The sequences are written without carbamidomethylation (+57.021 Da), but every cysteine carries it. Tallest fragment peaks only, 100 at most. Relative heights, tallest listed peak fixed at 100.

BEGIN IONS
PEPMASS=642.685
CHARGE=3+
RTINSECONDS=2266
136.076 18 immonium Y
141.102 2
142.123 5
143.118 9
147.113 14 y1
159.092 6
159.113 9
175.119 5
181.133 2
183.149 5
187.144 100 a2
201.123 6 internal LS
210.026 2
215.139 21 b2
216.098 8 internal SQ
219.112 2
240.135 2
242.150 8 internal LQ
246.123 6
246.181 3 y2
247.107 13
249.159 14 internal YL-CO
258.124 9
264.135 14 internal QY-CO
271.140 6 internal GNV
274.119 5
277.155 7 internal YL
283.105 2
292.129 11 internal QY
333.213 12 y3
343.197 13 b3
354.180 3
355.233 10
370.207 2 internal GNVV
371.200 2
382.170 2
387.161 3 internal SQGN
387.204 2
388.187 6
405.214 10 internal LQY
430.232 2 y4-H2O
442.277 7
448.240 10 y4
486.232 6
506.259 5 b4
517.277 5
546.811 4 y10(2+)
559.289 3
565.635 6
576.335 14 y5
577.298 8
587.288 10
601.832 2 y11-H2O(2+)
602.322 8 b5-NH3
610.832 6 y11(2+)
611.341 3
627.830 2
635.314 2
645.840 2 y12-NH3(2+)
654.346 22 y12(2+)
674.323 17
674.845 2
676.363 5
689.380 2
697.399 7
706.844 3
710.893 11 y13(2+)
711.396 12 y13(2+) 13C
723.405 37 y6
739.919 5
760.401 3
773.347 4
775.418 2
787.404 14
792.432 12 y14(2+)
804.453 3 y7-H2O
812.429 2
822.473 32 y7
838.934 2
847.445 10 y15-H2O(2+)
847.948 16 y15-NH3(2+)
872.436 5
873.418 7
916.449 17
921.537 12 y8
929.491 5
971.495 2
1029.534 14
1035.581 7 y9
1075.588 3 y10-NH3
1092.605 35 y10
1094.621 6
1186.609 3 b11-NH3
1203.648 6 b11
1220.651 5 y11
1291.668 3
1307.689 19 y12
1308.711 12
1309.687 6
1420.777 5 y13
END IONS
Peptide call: TLQYLSQGNVVFKDSVK (almost certain, 99%)
Mods: none
Molecular formula: C87H140N22O27
Calculated monoisotopic mass: 1925.0258 Da
Explained intensity: 65%
Taxon: Homo sapiens
Measured neutral mass: 1925.033 Da

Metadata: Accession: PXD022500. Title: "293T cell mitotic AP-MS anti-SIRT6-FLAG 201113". organism=Homo sapiens. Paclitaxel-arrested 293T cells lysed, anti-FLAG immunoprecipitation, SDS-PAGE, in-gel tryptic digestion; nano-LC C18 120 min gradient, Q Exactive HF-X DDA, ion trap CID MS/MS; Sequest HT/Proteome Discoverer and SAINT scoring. The sample: strain: HEK293T; material: cells; treatment: paclitaxel (mitotic arrest); time: mitosis; medium: DMEM with 10% fetal bovine serum; extract: anti-FLAG immunoprecipitation, in-gel digest. Digestion protease: trypsin. Ion dissociation was performed by HCD.